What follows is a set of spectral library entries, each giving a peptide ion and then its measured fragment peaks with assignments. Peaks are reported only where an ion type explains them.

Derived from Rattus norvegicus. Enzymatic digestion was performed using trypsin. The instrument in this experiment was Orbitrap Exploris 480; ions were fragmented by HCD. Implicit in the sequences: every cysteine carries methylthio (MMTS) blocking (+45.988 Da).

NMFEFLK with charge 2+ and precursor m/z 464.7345
(683.376 100) [y5]
(147.113 78) [y1]
(120.081 61) [imm F]
(218.096 55) [a2]
(536.308 48) [y4]
(129.102 47) [y1-H2O]
(130.086 36) [y1-NH3]
(424.186 28) [internal-FEF]
(407.266 28) [y3]
(260.197 24) [y2]
(229.065 14) [b2-NH3]
(518.293 13) [y4-H2O]
(246.090 11) [b2]
Match confidence: firm

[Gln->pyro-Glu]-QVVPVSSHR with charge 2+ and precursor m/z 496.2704
(341.685 100) [y6^2]
(682.363 82) [y6]
(486.242 52) [y4]
(169.134 26) [internal-VP-CO]
(110.071 20) [imm H]
(585.312 20) [y5]
(175.119 18) [y1]
(197.128 17) [internal-VP]
(183.112 7) [a2]
(391.222 6) [y7^2]
(399.210 5) [y3]
(665.334 4) [y6-NH3]
(310.176 4) [b3]
(282.180 4) [a3]
(332.681 3) [y6-H2O^2]
Match confidence: firm

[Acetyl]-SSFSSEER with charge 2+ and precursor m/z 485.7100
(607.268 100) [y5]
(120.081 77) [imm F]
(520.235 26) [y4]
(175.119 23) [y1]
(754.335 19) [y6]
(304.162 12) [y2]
(199.071 11) [b2-H2O]
(841.362 7) [y7]
(433.210 7) [y3]
(589.253 7) [y5-H2O]
(346.140 5) [b3-H2O]
(412.186 4) [y7-H2O^2]
(130.050 4) [b1]
(736.332 4) [y6-H2O]
Match confidence: firm

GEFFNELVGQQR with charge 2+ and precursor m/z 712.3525
(488.257 100) [y4]
(120.081 85) [imm F]
(587.326 70) [y5]
(943.495 66) [y8]
(700.410 58) [y6]
(829.452 41) [y7]
(1090.564 35) [y9]
(334.139 30) [b3]
(187.071 23) [b2]
(175.119 17) [y1]
(267.148 12) [internal-FF-CO]
(578.223 12) [b5-NH3]
(303.178 11) [y2]
(707.264 9) [b6-NH3]
(159.076 9) [a2]
(926.474 8) [y8-NH3]
(431.234 8) [y3]
(244.092 7) [internal-NE]
(1237.638 7) [y10]
(391.161 6) [internal-FNE]
(724.292 6) [b6]
(471.229 5) [y4-NH3]
(357.177 5) [internal-NEL]
(811.444 5) [y7-H2O]
(936.444 5) [b8]
(295.144 4) [internal-FF]
(409.190 4) [internal-FFN]
(1073.545 4) [y9-NH3]
(538.232 4) [internal-EFFN]
(703.844 4) [precursor-NH3^2]
(703.340 4) [precursor-H2O^2]
(286.150 3) [y2-NH3]
Match confidence: firm